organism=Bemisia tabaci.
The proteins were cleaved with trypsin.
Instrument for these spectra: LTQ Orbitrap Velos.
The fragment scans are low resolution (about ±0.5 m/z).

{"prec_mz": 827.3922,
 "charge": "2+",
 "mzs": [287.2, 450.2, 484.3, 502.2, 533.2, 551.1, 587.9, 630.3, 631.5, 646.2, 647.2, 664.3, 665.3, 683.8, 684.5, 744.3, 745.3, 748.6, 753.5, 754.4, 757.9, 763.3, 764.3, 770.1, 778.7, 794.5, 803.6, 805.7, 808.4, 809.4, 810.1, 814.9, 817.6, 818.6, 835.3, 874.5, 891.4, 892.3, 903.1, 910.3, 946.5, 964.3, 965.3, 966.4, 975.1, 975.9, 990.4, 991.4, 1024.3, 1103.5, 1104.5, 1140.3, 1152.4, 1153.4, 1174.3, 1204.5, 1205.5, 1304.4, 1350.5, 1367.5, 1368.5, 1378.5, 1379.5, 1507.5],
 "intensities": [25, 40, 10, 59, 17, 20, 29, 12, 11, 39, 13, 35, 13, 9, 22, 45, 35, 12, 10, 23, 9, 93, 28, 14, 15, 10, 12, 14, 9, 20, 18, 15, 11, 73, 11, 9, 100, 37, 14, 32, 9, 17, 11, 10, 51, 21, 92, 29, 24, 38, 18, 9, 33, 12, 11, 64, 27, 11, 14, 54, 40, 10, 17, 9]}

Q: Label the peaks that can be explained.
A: b(2) = 287.2 | b(3) = 450.2 | y(4) = 502.2 | b(4)-18 = 533.2 | b(4) = 551.1 | y(5) = 630.3 | b(5)-18 = 646.2 | b(5)-18 M+1 = 647.2 | b(5) = 664.3 | b(5) M+1 = 665.3 | y(11)^2+ = 684.5 | y(6) = 744.3 | b(12)^2+ = 754.4 | b(6) = 763.3 | b(6) M+1 = 764.3 | parent-18^2+ = 818.6 | y(7) = 891.4 | y(7) M+1 = 892.3 | b(7) = 910.3 | y(8) = 990.4 | y(8) M+1 = 991.4 | b(8) = 1024.3 | y(9) = 1103.5 | y(9) M+1 = 1104.5 | b(9) = 1152.4 | b(9) M+1 = 1153.4 | y(10) = 1204.5 | y(10) M+1 = 1205.5 | y(11) = 1367.5 | y(11) M+1 = 1368.5 | b(11) = 1378.5 | b(12) = 1507.5

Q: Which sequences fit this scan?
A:
- C[Methylthio]HYTLVFNKPEEK [confident, 99%]

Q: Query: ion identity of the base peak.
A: The signal at m/z 891.4 is annotated y(7): the last 7 residues (FNKPEEK), charge 1+.